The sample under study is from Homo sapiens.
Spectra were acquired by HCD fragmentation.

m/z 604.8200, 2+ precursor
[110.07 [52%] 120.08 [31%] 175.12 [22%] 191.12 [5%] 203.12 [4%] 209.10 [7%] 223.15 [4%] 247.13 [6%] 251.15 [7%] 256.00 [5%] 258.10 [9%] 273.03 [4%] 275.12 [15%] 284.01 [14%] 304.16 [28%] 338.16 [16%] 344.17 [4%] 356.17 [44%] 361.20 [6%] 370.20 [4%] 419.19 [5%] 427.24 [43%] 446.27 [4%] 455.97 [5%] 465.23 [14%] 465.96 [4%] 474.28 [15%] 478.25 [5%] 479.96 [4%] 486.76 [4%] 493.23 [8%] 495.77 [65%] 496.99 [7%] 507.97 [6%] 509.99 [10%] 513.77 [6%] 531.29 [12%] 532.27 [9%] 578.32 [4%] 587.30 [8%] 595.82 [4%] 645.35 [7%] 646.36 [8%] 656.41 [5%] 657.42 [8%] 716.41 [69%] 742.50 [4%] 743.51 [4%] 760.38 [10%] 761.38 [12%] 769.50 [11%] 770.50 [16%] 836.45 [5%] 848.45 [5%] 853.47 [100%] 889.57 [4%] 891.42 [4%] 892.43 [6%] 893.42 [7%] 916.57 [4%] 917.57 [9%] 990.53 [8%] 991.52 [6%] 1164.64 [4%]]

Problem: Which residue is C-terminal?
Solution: It is arginine (R).

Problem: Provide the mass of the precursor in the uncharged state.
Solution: With 1.00728 as the proton mass, (m/z − 1.00728) × 2 = 1207.625 Da.

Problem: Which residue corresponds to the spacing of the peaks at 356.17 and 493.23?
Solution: A residue mass of 137.06, that of histidine (H), matches the observed gap of 137.06.

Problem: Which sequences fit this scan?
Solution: FAHHLELWR, almost certain, 99%

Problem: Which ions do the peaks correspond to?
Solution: 110.07 (H immonium), 120.08 (F immonium), 175.12 (y1), 191.12 (a2), 209.10 (internal-AH), 223.15 (internal-HL-CO), 247.13 (internal-HH-CO), 251.15 (internal-HL), 275.12 (internal-HH), 338.16 (b3-H2O), 344.17 (y2-NH3), 356.17 (b3), 361.20 (y2), 427.24 (y6++), 465.23 (a4), 474.28 (y3), 486.76 (y7-H2O++), 493.23 (b4), 495.77 (y7++), 531.29 (y8++), 595.82 (parent-H2O++), 716.41 (y5), 836.45 (y6-NH3), 848.45 (b7), 853.47 (y6), 990.53 (y7)

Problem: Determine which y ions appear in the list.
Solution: y1, y2, y3, y5, y6, y7 and y8.

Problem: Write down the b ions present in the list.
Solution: b3, b4 and b7.